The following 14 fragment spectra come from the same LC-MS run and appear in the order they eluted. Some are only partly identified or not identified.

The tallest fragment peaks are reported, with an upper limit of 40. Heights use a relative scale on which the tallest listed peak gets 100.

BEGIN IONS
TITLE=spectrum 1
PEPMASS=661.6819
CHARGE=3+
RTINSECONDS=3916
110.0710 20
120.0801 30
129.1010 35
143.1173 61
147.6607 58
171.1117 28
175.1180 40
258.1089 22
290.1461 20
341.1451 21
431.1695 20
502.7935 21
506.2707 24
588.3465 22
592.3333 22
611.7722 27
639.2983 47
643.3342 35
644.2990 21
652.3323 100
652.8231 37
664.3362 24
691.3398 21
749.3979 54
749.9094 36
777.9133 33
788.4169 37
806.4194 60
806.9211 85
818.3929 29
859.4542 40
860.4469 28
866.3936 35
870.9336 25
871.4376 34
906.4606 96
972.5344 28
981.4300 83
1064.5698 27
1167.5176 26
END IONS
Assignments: 143.1173 is a2+ | 171.1117 is b2+ | 175.1180 is y1+ | 341.1451 is EGGP internal | 588.3465 is y6+ | 639.2983 is b8+ | 749.3979 is y16++ | 777.9133 is y17++ | 788.4169 is y8+ | 806.4194 is y18++ | 806.9211 is y18++ 13C | 859.4542 is y9+ | 870.9336 is y19++ | 871.4376 is y19++ 13C | 906.4606 is y20++ | 972.5344 is y10+
Peptide call: AVAEGGPGADGKLAEASAAIAR selected as M+1 (99%)
Protein: Copper-sensing transcriptional repressor RicR (ricR, O07434)
Stretches of unproven order: A1-V2, P7-G8, A9-K12, E15-A16, S17-A21

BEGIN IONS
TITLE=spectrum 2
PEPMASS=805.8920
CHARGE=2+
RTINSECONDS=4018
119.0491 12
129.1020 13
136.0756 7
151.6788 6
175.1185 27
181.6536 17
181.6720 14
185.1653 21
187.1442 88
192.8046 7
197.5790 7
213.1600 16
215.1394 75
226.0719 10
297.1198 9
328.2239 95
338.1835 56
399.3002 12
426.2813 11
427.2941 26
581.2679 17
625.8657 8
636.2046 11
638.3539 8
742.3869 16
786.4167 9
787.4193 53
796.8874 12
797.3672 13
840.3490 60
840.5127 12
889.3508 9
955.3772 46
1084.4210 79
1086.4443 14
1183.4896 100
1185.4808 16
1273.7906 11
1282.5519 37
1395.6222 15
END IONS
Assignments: 136.0756 is imm Y | 175.1185 is y1+ | 185.1653 is LV-CO internal | 187.1442 is a2+ | 213.1600 is LV internal | 215.1394 is b2+ | 328.2239 is b3+ | 338.1835 is y2+ | 399.3002 is a4+ | 427.2941 is b4+ | 581.2679 is y4+ | 840.3490 is y7+ | 955.3772 is y8+ | 1084.4210 is y9+ | 1183.4896 is y10+ | 1282.5519 is y11+
Peptide call: TILVVEDGSDQDYR selected as M+1 (99%)
Protein: Medium/long-chain-fatty-acid--CoA/3-oxocholest-4-en-26-oate--CoA ligase (fadD19, P9WQ51)
Stretches of unproven order: T1-I2, G8-D10, Q11-D12

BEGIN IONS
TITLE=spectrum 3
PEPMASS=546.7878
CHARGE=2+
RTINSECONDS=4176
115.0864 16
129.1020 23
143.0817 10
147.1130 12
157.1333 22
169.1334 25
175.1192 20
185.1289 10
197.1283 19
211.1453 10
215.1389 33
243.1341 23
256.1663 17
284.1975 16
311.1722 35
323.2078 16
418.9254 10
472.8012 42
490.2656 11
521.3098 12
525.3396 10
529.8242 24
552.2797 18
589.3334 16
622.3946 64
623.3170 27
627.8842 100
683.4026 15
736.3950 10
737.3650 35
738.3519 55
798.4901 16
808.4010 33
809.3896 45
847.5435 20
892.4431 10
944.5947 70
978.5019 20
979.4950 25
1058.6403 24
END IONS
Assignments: 175.1192 is y1+ | 284.1975 is b3+ | 552.2797 is y4+ | 623.3170 is y5+ | 738.3519 is y6+ | 809.3896 is y7+ | 979.4950 is y9+
Peptide call: LGLAN[Deamidated]ATFER (95%)
Protein: S-adenosylmethionine-dependent methyltransferase Rv2258c (Rv2258c, O53532)
Stretches of unproven order: G2-L3, T7-E9

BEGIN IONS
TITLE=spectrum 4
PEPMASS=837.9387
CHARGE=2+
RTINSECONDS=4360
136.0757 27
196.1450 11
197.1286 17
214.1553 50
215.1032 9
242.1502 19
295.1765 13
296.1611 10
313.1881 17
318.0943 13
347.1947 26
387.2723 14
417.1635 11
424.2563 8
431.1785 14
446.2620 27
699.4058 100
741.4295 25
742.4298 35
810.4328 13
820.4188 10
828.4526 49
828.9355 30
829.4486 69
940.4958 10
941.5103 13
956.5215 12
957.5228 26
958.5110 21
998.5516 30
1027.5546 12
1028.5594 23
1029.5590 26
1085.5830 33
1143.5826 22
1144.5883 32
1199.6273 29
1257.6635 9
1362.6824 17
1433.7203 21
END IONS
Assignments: none
Peptide call: no confident match

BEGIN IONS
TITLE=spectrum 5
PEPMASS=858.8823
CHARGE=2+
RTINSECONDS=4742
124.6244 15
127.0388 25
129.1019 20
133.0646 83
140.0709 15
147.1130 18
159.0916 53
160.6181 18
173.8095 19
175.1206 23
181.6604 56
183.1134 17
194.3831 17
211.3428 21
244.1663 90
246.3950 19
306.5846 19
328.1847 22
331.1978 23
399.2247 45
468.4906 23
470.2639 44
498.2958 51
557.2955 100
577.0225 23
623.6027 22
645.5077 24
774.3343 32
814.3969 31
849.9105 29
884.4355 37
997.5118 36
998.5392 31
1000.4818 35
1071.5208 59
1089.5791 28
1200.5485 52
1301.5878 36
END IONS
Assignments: 129.1019 is y1-H2O+ | 147.1130 is y1+ | 159.0916 is imm W | 244.1663 is y2+ | 331.1978 is y3+ | 557.2955 is y5+ | 814.3969 is y7+ | 1000.4818 is y8+ | 1071.5208 is y9+ | 1200.5485 is y10+ | 1301.5878 is y11+
Peptide call: NDWTEAWEQPESPK (99%)
Protein: Uncharacterized protein (Rv1894c, O07738)
Stretches of unproven order: N1-W3, E8-Q9, P10-E11

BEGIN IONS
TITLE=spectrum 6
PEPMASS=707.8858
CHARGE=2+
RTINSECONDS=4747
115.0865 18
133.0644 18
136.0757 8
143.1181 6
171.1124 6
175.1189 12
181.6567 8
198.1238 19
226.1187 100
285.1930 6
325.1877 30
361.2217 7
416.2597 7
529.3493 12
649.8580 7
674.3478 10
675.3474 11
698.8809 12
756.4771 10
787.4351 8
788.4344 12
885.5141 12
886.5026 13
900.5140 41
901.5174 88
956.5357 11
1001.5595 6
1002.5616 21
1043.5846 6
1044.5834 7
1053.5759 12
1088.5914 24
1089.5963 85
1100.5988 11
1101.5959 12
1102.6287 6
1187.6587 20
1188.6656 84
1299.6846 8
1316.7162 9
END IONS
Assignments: 143.1181 is a2+ | 171.1124 is b2+ | 175.1189 is y1+ | 416.2597 is y4+ | 529.3493 is y5+ | 698.8809 is precursor-H2O++ | 756.4771 is y7+ | 885.5141 is y8+ | 956.5357 is y9+ | 1043.5846 is y10+ | 1044.5834 is y10+ 13C | 1100.5988 is y11+ | 1101.5959 is y11+ 13C
Peptide call: LGSGGSAEQVLAAVR (90%)
Protein: Chaperone protein ClpB (clpB, P9WPD1)
Stretches of unproven order: L1-G2, S3-G4, Q9-V10, A12-V14

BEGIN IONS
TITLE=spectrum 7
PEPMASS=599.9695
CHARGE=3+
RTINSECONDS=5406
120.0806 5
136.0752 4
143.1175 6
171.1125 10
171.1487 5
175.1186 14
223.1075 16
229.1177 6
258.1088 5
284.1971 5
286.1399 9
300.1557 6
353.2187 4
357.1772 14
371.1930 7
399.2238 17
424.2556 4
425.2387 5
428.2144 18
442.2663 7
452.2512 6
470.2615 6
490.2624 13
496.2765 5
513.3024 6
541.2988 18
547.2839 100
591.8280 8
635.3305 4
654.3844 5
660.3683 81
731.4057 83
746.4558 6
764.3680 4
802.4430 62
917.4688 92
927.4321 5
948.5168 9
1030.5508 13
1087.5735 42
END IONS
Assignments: 120.0806 is imm F | 136.0752 is imm Y | 171.1487 is a2+ | 175.1186 is y1+ | 353.2187 is b4-H2O+ | 424.2556 is b5-H2O+ | 442.2663 is b5+ | 635.3305 is y5+ | 764.3680 is y6+ | 927.4321 is y7+
Peptide call: VVTAAPNFAYEW[Trp->Kynurenin]AAQR (35%)

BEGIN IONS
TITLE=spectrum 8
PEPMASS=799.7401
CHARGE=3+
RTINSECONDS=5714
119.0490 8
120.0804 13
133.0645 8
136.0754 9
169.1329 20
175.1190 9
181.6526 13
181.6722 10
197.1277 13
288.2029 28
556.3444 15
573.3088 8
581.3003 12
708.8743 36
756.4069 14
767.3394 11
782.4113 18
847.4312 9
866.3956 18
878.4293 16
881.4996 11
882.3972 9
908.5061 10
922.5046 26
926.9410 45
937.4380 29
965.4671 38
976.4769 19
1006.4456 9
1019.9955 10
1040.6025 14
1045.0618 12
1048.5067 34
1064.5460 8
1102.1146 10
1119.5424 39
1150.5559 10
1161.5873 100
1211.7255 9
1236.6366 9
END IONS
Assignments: 169.1329 is VP-CO internal | 175.1190 is y1+ | 197.1277 is VP internal | 288.2029 is y2+ | 581.3003 is y10++ | 767.3394 is b7+ | 866.3956 is b8+ | 878.4293 is y7+ | 937.4380 is b9+ | 965.4671 is y8+ | 1064.5460 is y9+ | 1119.5424 is b11-H2O+ | 1161.5873 is y10+ | 1236.6366 is b12+
Peptide call: LQTHGDDVALSVPVSGTW[Dioxidation]VDIR (35%)

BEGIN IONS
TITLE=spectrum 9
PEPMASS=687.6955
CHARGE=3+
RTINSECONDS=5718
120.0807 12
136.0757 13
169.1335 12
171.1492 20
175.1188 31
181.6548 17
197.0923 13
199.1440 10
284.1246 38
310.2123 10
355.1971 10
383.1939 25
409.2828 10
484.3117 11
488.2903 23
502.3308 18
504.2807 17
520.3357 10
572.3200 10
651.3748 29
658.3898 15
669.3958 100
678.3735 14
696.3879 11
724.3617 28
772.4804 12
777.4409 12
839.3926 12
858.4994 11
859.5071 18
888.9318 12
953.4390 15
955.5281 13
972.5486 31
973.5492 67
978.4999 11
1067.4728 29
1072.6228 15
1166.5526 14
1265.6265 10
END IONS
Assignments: 136.0757 is imm Y | 175.1188 is y1+ | 310.2123 is PVI internal | 355.1971 is GLSP internal | 409.2828 is PVIV internal | 504.2807 is y4+ | 678.3735 is b7-H2O+ | 696.3879 is b7+ | 724.3617 is y6+ | 777.4409 is b8-H2O+ | 839.3926 is y7+ | 953.4390 is y8+ | 1067.4728 is y9+ | 1166.5526 is y10+ | 1265.6265 is y11+
Peptide call: EGLSPVIVVVNNDGYTVER selected as M+1 (99%)
Protein: Alpha-keto-acid decarboxylase (kdc, P9WG37)
Stretches of unproven order: E1-I7, G14-Y15, T16-E18

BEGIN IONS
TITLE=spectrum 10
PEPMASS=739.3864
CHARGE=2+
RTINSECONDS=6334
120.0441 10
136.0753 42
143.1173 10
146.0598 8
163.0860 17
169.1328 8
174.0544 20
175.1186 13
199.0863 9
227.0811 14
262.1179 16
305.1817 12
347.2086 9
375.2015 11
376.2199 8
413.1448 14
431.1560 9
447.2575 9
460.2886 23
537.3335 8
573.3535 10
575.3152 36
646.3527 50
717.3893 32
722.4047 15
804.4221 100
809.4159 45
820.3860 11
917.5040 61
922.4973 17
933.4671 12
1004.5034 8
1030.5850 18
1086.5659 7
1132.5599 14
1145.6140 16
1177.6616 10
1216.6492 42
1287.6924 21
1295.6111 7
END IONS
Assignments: 163.0860 is a1+ | 175.1186 is y1+ | 262.1179 is b2+ | 460.2886 is y4+ | 575.3152 is y5+ | 646.3527 is y6+ | 717.3893 is y7+ | 804.4221 is y8+ | 917.5040 is y9+ | 1030.5850 is y10+ | 1145.6140 is y11+ | 1216.6492 is y12+ | 1287.6924 is y13+
Peptide call: W[Trp->Kynurenin]AADLLSAADALTR (90%)
Protein: Probable transcriptional regulatory protein (Rv2989, O53238)
Stretches of unproven order: A11-T13

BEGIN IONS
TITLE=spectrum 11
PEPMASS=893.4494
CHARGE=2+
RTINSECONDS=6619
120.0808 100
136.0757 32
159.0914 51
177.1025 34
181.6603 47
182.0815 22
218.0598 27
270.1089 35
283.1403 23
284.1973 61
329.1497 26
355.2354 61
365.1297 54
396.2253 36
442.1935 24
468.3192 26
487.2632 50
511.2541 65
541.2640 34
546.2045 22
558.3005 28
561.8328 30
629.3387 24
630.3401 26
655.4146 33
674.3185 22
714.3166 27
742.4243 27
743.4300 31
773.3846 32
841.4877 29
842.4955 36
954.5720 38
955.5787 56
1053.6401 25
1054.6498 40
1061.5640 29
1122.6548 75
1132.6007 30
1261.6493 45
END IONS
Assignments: 120.0808 is imm F | 136.0757 is imm Y | 182.0815 is y1+ | 284.1973 is b3+ | 329.1497 is y2+ | 468.3192 is b5+ | 546.2045 is y4+
Peptide call: VAILAPQGIDYVC[Carbamidomethyl]GFY (80%)

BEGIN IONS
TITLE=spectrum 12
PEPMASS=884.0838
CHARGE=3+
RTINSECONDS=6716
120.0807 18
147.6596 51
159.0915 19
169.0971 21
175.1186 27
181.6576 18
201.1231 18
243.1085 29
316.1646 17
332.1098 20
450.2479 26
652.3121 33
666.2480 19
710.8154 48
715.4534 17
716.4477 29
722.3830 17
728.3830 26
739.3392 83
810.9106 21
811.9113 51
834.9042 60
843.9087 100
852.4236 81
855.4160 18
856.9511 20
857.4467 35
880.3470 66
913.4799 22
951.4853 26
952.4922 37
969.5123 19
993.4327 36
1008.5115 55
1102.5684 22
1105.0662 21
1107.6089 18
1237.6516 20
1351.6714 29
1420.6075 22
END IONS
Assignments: 159.0915 is imm W | 175.1186 is y1+ | 332.1098 is b3+ | 666.2480 is y5+ | 710.8154 is y12++ | 880.3470 is y7+ | 993.4327 is y8+ | 1420.6075 is y12+
Peptide call: TDDIGLETIGLTPGSWLDVDDTC[Carbamidomethyl]R selected as M+1 (90%)
Protein: Probable oxidoreductase (lpdB, I6Y4U4)
Stretches of unproven order: T1-D3, I4-T12, P13-W16, D18-V19, D20-C23

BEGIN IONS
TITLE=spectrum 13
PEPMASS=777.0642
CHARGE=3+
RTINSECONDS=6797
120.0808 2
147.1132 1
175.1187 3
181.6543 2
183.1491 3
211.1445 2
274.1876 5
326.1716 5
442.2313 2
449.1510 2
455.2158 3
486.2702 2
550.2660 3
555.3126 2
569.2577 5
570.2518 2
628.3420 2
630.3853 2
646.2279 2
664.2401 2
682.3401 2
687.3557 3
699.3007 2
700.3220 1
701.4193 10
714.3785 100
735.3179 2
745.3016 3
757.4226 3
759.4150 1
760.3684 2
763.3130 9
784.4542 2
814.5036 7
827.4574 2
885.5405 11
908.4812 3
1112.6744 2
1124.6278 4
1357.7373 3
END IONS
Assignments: 147.1132 is y1+ | 326.1716 is PID internal | 442.2313 is IAQE internal | 449.1510 is b3+ | 455.2158 is PIDE internal | 569.2577 is PIDEN internal | 630.3853 is y5+ | 646.2279 is b6-H2O+ | 664.2401 is b6+ | 682.3401 is PIDENL internal | 701.4193 is y6+ | 735.3179 is a7+ | 745.3016 is b7-H2O+ | 763.3130 is b7+ | 814.5036 is y7+ | 885.5405 is y8+ | 1112.6744 is y10+
Peptide call: M[Oxidation]WDGSAVPIDENLAIAQELLK (80%); else MW[Oxidation]DGSAVPIDENLAIAQELLK (5%)
Too few site-determining ions to place the modification firmly.
Protein: Fructose-bisphosphate aldolase (fba, P9WQA3)

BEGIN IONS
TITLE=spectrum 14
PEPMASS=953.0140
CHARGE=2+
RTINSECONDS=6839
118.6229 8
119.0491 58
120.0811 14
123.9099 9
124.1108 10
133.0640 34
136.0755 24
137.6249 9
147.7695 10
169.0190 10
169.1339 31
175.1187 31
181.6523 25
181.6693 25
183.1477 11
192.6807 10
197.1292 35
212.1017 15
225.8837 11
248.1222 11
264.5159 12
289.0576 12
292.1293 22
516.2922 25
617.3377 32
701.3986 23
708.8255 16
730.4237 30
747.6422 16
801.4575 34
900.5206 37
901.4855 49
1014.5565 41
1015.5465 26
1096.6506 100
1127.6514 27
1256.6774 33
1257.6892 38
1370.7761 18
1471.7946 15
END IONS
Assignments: 136.0755 is imm Y | 175.1187 is y1+ | 292.1293 is b3+ | 701.3986 is y7+ | 901.4855 is y9+ | 1014.5565 is y10+ | 1127.6514 is y11+ | 1256.6774 is y12+ | 1257.6892 is y12+ 13C
Peptide call: AYGAATLEILAEGIEVAGR selected as M+1 (90%)
Protein: Adenine phosphoribosyltransferase (apt, P9WQ07)
Stretches of unproven order: A1-G3, A4-L7, A11-E12, G13-G18

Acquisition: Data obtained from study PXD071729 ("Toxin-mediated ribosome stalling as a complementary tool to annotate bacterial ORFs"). The biological material was derived from Mycobacterium tuberculosis H37Rv. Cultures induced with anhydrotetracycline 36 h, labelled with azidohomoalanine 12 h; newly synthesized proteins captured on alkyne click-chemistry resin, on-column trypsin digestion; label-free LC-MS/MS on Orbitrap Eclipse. The digesting enzyme was trypsin. The measurements were made on Orbitrap Eclipse.